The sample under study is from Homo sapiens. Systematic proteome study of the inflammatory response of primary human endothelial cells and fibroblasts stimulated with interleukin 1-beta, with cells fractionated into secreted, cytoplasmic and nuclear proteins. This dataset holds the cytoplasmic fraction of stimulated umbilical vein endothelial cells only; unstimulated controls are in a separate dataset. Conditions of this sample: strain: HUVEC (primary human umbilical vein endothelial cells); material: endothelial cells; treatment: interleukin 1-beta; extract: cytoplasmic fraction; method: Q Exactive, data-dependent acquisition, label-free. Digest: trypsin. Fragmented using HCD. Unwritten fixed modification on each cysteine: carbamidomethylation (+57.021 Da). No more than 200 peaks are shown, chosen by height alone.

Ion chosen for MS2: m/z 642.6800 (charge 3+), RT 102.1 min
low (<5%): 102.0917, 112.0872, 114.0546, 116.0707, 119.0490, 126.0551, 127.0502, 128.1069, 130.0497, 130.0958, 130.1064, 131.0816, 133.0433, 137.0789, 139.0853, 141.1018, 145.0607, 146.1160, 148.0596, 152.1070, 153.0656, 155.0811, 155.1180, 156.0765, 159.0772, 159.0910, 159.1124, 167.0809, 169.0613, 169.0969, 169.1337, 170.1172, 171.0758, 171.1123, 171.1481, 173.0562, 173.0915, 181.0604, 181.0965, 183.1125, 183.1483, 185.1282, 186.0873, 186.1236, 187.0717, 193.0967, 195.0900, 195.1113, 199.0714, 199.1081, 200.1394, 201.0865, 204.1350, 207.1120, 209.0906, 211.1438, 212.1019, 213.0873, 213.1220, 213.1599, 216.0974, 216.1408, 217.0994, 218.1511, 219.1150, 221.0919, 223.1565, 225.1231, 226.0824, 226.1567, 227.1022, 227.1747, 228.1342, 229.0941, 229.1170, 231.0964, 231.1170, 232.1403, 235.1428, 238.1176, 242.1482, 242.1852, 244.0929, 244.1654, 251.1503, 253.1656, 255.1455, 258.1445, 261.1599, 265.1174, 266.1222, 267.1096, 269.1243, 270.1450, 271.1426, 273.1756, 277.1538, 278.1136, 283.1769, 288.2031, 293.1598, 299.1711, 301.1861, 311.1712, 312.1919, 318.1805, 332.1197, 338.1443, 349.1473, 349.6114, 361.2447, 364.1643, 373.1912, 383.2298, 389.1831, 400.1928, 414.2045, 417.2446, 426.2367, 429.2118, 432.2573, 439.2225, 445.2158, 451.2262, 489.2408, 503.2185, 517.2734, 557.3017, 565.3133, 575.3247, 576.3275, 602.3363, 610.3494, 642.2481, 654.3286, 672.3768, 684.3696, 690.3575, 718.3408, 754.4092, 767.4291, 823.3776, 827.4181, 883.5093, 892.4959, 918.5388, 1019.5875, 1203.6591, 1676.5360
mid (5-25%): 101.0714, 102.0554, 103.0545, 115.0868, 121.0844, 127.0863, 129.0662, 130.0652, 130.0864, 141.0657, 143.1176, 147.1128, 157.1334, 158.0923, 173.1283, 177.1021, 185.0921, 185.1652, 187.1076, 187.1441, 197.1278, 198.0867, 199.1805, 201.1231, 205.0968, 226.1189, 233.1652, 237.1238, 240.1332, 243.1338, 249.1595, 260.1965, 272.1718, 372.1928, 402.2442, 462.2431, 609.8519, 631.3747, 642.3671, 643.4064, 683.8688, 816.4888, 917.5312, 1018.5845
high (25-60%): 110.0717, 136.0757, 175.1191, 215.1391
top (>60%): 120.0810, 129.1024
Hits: {"EIFGLYGQTTGKGNVTLK": 0.99}
Mods: none; Formula: C87H140N22O27; Calculated monoisotopic mass: 1925.0258 Da; Precursor mass error: -4.0 ppm; Explained intensity: 54%; Backbone bonds with an ion: 10 of 17; Species: Homo sapiens; Measured neutral mass: 1925.018 Da
Ion assignments: 101.0714 -> immonium Q, 102.0554 -> a1, 120.0810 -> immonium F, 121.0844 -> immonium F iso1, 129.1024 -> y1-H2O, 130.0864 -> y1-NH3, 131.0816 -> TG-CO internal, 136.0757 -> immonium Y, 137.0789 -> immonium Y iso1, 141.0657 -> TG-H2O internal, 143.1176 -> GL-CO internal, 147.1128 -> y1, 158.0923 -> GQ-CO internal, 159.0772 -> TG internal, 171.1123 -> GL internal, 173.1283 -> VT-CO internal, 177.1021 -> FG-CO internal, 183.1125 -> VT-H2O internal, 186.0873 -> GQ internal, 186.1236 -> GK internal, 193.0967 -> YG-CO internal, 201.1231 -> VT internal, 205.0968 -> FG internal, 215.1391 -> a2, 216.1408 -> a2 iso1, 221.0919 -> YG internal, 225.1231 -> b2-H2O, 233.1652 -> IF-CO internal, 242.1852 -> y2-H2O, 243.1338 -> b2, 249.1595 -> LY-CO internal, 260.1965 -> y2, 261.1599 -> IF internal, 277.1538 -> LY internal, 318.1805 -> IFG internal, 349.1473 -> YGQ internal, 361.2447 -> y3, 372.1928 -> b3-H2O, 429.2118 -> b4-H2O, 565.3133 -> y11-NH3 2+, 602.3363 -> y12 2+, 631.3747 -> y6, 683.8688 -> y13 2+, 684.3696 -> y13 2+ iso1, 816.4888 -> y8, 917.5312 -> y9, 918.5388 -> y9 iso1, 1018.5845 -> y10, 1019.5875 -> y10 iso1, 1203.6591 -> y12